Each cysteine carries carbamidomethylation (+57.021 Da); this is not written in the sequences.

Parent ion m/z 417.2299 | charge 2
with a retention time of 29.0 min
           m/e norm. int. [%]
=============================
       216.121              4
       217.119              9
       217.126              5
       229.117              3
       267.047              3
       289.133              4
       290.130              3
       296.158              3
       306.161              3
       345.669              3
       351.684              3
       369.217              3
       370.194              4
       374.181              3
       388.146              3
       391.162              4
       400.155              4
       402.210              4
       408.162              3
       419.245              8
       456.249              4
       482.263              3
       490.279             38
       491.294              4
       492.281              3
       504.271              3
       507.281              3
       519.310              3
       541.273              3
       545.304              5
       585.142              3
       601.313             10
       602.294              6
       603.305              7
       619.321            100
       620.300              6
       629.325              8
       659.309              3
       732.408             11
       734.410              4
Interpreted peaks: y2+ +MR = 306.161; y3+ +I = 419.245; y4+ +A = 490.279; y5+ +E = 619.321; y6+ +L = 732.408; y2-NH3+ = 289.133; y3-NH3+ = 402.210; y5-H2O+ = 601.313; y5-NH3+ = 602.294
Peptide call: TLEAIMR
Match confidence: 0.99
Chemical formula: C35H64N10O11S; Theoretical neutral mass: 832.4477 Da; Share of listed intensity explained: 60%; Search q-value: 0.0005; Protein match: Nucleotidyltransferase family protein (CCNA_01210, A0A0H3C7D9); Location: 187-193; Precursor neutral mass: 832.445 Da

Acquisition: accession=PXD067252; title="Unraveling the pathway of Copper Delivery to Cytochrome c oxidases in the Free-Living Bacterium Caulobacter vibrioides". Organism of origin: Caulobacter vibrioides NA1000. The sample: strain: NA1000; material: whole cells. enzyme=trypsin. Measured on timsTOF Pro.